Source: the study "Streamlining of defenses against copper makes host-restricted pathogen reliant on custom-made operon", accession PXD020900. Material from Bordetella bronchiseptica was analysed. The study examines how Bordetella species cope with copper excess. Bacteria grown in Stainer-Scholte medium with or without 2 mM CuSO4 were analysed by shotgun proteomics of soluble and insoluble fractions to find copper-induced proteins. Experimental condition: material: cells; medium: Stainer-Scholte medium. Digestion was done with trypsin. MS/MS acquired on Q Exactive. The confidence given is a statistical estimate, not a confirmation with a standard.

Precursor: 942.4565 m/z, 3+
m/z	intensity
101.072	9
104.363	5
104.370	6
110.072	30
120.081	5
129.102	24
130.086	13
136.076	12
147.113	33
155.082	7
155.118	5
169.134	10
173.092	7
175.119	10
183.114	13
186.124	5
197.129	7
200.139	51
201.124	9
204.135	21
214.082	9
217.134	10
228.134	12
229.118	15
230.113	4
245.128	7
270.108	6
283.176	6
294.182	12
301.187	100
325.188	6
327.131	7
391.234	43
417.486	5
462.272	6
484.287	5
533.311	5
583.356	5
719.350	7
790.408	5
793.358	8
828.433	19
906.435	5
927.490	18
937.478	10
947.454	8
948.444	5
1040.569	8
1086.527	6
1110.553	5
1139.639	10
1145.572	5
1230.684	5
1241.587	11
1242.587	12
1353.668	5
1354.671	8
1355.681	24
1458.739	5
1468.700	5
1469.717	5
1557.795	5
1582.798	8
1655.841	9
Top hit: LDLGPDQAHIYSGQANAHFEQAAPFK
Probability correct: 90%
Mods: none | Elemental formula: C127H185N35O39 | Mass error: -3.3 ppm | Share of listed intensity explained: 34% | Protein: Linear amide C-N hydrolase, choloylglycine hydrolase family protein (L490_3548, A0ABR4RJY2) | Protein positions: 326-351 | Neutral mass: 2824.348 Da
What each peak is: {"Imm-Q": 101.072, "Imm-H": 110.072, "Imm-F": 120.081, "y_1-H2O": 129.102, "y_1-NH3": 130.086, "Imm-Y": 136.076, "y_1": 147.113, "a_2": 201.124, "b_2": 229.118, "int GPD": 270.108, "y_2": 294.182, "y_3": 391.234, "y_4": 462.272, "y_5": 533.311, "y_7": 790.408, "y_8": 937.478, "b_9": 947.454, "y_10": 1145.572, "y_23^2": 1242.587}